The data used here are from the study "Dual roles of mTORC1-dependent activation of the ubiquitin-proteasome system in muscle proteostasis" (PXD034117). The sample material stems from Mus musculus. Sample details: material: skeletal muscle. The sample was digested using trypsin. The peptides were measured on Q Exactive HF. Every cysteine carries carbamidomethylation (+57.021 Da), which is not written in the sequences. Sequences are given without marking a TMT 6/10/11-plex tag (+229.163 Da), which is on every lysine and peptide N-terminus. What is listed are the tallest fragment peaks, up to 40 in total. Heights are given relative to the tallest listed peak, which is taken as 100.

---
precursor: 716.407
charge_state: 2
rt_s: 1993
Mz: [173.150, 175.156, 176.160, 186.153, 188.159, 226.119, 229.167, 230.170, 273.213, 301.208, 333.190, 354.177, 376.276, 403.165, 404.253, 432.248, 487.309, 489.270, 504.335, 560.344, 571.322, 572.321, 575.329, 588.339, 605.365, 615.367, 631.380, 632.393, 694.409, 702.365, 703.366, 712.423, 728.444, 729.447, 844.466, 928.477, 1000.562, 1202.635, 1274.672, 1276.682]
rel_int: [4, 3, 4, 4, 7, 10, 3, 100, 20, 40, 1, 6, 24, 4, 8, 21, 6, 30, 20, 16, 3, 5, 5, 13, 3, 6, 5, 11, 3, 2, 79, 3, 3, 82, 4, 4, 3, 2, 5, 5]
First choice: AMGVDPQQK (99%)
Mods: only the fixed ones
Monoisotopic mass: 1430.7957 Da
Taxon: Mus musculus
Observed mass: 1430.799 Da
Order taken from the database: none
Fragment annotation:
ion	m/z
internal PQ	226.119
tag ion	230.170
a1	273.213
b1	301.208
internal PQQ	354.177
y1	376.276
internal MGVD	403.165
a2	404.253
b2	432.248
y2-NH3	487.309
b3	489.270
y2	504.335
a4	560.344
b4	588.339
y3-NH3	615.367
y3	632.393
b5	703.366
y4-NH3	712.423
y4	729.447
y5	844.466
b7	928.477
y7	1000.562